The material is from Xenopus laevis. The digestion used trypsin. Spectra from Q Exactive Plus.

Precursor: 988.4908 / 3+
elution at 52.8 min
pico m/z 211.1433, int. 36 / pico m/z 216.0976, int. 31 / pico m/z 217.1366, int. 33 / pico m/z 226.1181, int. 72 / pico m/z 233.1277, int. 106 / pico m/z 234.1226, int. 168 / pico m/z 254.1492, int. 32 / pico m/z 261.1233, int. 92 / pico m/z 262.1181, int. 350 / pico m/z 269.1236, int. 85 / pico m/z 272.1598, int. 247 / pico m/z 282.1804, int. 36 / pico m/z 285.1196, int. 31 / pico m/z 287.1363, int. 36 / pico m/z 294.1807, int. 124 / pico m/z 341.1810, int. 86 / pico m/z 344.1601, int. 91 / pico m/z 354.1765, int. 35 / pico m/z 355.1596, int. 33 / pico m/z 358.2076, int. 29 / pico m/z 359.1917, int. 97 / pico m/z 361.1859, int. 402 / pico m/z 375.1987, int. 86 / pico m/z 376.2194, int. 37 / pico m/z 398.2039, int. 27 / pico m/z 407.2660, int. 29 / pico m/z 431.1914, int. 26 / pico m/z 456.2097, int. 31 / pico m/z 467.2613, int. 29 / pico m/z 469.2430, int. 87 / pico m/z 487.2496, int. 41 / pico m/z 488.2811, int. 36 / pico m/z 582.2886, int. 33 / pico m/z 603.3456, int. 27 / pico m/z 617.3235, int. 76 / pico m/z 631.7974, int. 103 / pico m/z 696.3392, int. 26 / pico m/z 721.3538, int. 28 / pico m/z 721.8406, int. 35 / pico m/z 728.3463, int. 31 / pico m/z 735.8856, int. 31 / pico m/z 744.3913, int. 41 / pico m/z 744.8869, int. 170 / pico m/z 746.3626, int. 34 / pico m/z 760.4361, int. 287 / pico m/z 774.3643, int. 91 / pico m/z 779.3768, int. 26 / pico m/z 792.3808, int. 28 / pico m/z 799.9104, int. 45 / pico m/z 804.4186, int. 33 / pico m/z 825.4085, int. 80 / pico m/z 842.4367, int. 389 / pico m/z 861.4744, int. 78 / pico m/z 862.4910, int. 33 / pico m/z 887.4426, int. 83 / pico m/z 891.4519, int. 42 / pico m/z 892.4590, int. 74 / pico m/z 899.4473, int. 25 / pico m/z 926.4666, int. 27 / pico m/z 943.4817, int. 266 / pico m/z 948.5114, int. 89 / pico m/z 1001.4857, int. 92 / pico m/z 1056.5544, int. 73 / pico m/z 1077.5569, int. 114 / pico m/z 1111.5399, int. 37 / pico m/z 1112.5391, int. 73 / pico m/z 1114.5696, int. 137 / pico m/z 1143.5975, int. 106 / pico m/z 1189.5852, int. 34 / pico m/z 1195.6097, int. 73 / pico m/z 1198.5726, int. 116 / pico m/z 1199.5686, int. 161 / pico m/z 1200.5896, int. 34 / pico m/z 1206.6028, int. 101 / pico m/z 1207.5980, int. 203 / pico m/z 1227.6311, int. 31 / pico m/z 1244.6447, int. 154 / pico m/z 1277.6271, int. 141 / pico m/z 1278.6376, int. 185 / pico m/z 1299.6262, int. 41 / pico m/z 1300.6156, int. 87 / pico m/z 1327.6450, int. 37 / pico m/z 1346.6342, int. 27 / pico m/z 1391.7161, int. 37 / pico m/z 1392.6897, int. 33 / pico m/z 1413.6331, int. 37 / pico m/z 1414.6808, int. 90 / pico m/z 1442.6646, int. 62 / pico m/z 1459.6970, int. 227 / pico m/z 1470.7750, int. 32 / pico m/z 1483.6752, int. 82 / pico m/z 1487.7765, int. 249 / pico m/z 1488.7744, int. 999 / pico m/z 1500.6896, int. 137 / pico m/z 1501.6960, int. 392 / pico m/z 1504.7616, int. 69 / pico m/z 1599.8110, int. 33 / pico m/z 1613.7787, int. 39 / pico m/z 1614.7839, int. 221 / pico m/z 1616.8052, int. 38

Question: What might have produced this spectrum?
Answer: IMQTYHINISGSNPYTSITPQEINNK [99%]

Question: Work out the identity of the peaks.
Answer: 217.14: a2, 355.16: PQE internal, 375.20: y3, 456.21: TPQE internal, 488.28: y4, 582.29: PQEIN internal, 617.32: y5, 721.35: b13-H2O 2+, 721.84: b13-NH3 2+, 746.36: a6, 774.36: b6, 825.41: y7-NH3, 842.44: y7, 887.44: b7, 943.48: y8, 1001.49: b8, 1114.57: b9, 1143.60: y10, 1244.64: y11, 1327.65: b12-H2O, 1442.66: b13-NH3, 1459.70: b13, 1504.76: y13

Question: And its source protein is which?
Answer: Uncharacterized protein LOC431885 isoform X1 (actn1.S, A0A8J0TMH9), residues 576 to 601 (shared; other genes: 1).

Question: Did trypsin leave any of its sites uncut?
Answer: No site was missed.

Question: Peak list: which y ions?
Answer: y3, y4, y5, y7, y8, y10, y11 and y13.

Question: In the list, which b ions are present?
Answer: b6, b7, b8, b9 and b13.